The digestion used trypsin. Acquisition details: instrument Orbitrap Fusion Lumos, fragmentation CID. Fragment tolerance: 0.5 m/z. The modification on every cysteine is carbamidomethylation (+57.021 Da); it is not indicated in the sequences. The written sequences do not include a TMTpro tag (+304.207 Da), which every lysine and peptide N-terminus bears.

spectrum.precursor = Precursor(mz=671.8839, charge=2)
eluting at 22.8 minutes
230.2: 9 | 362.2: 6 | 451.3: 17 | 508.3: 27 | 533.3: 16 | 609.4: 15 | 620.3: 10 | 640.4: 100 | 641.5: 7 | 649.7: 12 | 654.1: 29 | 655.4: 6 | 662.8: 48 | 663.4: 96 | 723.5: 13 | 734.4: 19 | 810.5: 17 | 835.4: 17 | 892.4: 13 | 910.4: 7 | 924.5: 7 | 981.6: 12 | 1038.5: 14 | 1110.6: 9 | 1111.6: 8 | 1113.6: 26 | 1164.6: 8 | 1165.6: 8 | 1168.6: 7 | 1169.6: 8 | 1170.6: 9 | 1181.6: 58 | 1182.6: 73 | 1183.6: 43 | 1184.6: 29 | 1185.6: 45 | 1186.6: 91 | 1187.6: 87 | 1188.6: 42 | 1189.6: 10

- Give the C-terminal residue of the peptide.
  Residue: lysine (K).

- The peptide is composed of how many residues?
  8 residues in total.

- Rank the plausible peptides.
  1. GGNSNTGK (prob. 0.99)

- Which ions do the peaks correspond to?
  662.8 [parent-H2O++], 508.3 [y2+], 734.4 [b5+], 451.3 [y1+], 835.4 [b6+], 810.5 [y5+], 533.3 [b3+], 609.4 [y3+], 892.4 [b7+], 723.5 [y4+], 981.6 [y7+], 620.3 [b4+], 924.5 [y6+], 362.2 [b1+]